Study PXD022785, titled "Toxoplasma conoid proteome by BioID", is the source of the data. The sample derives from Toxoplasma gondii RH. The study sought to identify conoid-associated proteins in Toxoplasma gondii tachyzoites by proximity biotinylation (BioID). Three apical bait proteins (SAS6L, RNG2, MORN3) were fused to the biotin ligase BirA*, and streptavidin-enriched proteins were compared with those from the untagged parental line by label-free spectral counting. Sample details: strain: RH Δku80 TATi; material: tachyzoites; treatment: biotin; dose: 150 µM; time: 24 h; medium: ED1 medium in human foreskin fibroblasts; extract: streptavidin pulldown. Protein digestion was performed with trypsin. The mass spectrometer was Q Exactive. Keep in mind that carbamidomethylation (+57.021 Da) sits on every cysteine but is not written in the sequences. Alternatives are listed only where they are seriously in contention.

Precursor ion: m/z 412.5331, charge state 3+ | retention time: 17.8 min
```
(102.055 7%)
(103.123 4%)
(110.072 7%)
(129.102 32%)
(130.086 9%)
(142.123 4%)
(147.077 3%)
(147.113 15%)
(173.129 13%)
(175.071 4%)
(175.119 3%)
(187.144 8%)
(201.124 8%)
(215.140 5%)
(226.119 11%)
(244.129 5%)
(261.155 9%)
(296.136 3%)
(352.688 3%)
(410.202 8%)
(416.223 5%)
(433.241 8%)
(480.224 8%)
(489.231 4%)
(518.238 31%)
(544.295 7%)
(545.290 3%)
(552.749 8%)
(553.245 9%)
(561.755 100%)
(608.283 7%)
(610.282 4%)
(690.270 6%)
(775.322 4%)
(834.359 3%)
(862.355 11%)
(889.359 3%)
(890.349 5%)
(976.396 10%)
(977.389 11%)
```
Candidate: ISSEDRDTANK
How sure: near certain, 99%
Runners-up: none
PTMs: none
Formula: C48H82N16O22
Calculated monoisotopic mass: 1234.5790 Da
Mass error: -1.2 ppm
Cleavages seen: 7 of 10
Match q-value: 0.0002
From protein: Heat shock protein 70, putative (BN1205_021100, A0A0F7V4M1)
Protein positions: 564-574
Organism: Toxoplasma gondii
Observed mass: 1234.577 Da
Fragment ions: 102.055 (immonium E), 129.102 (y1-H2O), 130.086 (y1-NH3), 147.077 (internal-SS-CO), 147.113 (y1), 173.129 (a2), 175.071 (internal-SS), 201.124 (b2), 244.129 (y2-NH3), 261.155 (y2), 352.688 (y6++), 410.202 (y7++), 433.241 (y4), 518.238 (y9++), 552.749 (y10-H2O++), 553.245 (y10-NH3++), 561.755 (y10++)